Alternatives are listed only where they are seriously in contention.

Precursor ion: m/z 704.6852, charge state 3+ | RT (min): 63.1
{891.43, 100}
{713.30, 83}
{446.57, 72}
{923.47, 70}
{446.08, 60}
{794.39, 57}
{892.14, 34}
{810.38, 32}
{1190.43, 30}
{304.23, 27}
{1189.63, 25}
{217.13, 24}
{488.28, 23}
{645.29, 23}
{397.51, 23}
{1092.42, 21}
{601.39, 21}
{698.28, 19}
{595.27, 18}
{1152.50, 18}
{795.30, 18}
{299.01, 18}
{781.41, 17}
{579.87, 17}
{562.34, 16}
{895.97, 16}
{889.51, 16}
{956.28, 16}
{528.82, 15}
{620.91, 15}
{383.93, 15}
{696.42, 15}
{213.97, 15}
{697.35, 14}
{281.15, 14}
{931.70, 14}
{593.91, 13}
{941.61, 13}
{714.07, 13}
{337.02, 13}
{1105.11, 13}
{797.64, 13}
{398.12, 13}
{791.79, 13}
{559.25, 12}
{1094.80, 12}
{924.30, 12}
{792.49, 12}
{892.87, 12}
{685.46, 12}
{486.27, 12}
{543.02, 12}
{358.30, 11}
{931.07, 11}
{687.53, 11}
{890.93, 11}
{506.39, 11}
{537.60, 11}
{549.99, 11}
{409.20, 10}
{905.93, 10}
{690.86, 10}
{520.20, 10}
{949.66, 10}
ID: NKEEVLPLPSNPPFMDER, 0.99
Mods: none
Calculated mass: 2111.0357 Da
Error: -0.9 ppm
Share of listed intensity explained: 41%
Backbone bonds with an ion: 7 of 17
Peak labels:
y2: 304.23
y7(2+): 446.57
y10(2+): 595.27
b6-NH3: 696.42
b6: 713.30
b7-H2O: 792.49
y6: 794.39
y6 13C: 795.30
b7: 810.38
y7: 891.43
b8: 923.47
b8 13C: 924.30
y9: 1092.42
y10: 1189.63

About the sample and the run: Origin (species): Arabidopsis thaliana. Conditions of this sample: genotype: DCS5 overexpression (YFP tag); treatment: immunoprecipitation bait DCS5 (YFP tag). Digestion of the proteins employed trypsin. Fragment spectra were generated by HCD and measured on Orbitrap Fusion. MS2 resolution: low (0.5 m/z tolerance).